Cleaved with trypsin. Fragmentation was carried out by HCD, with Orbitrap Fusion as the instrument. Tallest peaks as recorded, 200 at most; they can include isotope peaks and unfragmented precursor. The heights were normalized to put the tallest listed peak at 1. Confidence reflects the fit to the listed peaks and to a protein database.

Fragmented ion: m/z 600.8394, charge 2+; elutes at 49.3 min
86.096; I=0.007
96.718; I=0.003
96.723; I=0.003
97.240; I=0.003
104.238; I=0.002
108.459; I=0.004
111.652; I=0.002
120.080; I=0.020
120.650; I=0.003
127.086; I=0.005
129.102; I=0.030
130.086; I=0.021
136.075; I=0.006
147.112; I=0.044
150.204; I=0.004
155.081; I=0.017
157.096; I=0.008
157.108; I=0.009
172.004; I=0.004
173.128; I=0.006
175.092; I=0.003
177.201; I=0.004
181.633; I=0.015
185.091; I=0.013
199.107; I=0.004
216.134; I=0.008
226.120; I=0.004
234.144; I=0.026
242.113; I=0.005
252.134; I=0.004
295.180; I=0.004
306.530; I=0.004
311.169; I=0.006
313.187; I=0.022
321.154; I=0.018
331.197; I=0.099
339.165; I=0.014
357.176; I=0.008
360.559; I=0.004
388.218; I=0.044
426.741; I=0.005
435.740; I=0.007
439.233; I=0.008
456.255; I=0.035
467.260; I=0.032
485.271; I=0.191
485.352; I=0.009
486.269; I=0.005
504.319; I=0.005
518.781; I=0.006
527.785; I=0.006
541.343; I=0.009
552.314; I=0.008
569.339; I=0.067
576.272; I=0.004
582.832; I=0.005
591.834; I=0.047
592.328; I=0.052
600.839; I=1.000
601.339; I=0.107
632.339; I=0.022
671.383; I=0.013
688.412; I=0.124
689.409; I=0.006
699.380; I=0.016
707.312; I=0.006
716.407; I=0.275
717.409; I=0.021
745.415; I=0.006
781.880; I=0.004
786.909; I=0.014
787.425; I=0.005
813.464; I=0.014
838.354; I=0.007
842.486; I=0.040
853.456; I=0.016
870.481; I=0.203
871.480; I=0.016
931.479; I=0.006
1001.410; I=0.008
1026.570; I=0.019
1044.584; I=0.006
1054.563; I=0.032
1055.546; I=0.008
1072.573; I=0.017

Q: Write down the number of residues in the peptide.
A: The peptide has 11 residues.

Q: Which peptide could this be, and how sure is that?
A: RIGELFPGPSK
Estimated probability: 0.99

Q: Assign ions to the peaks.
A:
p 2+	600.84
b6	716.41
b8	870.48
y5	485.27
a6	688.41
p 2+ 13C	601.34
y3	331.20
b5	569.34
p-NH3 2+	592.33
p-H2O 2+	591.83
y1	147.11
y4	388.22
a8	842.49
b4	456.26
b10	1054.56
y5-H2O	467.26
y1-H2O	129.10
y2	234.14
y6	632.34
y3-H2O	313.19
b6 13C	717.41
y1-NH3	130.09
immonium F	120.08
a10	1026.57
internal PG	155.08
b8-NH3	853.46
b8 13C	871.48
b6-NH3	699.38
internal PGPS	339.17
b7	813.46
internal PS	185.09
a5	541.34
y2-H2O	216.13
internal PS-CO	157.10
b5-NH3	552.31
b4-NH3	439.23
immonium L/I	86.10
b8 2+	435.74
b10-H2O 2+	518.78
a6 13C	689.41
y9	931.48
y7	745.42
b10 2+	527.79
y5 13C	486.27
internal PG-CO	127.09
b8-H2O 2+	426.74
internal GPS	242.11
internal PGP	252.13